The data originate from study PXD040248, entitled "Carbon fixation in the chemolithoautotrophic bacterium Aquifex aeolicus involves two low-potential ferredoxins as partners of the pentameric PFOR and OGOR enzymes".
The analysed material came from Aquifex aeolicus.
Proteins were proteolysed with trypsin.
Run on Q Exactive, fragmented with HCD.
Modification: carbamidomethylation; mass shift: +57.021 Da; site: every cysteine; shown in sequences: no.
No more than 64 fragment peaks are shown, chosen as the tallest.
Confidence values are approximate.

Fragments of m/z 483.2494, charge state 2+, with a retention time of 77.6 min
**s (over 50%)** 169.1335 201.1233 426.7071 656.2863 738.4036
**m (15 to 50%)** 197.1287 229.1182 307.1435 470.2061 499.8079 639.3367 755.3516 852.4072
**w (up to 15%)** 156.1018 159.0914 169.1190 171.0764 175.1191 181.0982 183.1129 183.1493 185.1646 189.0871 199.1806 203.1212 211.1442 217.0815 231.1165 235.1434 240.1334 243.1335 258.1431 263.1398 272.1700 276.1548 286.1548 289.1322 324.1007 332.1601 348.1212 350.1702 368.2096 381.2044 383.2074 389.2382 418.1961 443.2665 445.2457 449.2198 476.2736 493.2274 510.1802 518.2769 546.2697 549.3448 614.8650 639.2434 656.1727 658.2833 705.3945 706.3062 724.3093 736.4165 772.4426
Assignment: IPVWYCK 99%
Modified residues: only the fixed ones; Chemical formula: C47H68N10O10S; Precursor error: +0.2 ppm; Backbone bonds with an ion: 5 of 6; Organism: Aquifex aeolicus; Precursor neutral mass: 964.484 Da; Stretches of unproven order: C6-K7
Assigned peaks:
656.2863  y4
426.7071  y6^2
852.4072  y6
755.3516  y5
307.1435  y2
470.2061  y3
183.1493  a2
383.2074  PVW internal
211.1442  b2
546.2697  PVWY internal
159.0914  immonium W
510.1802  WYC internal
289.1322  y2-18
706.3062  PVWYC internal
418.1961  y6-17^2
449.2198  VWY internal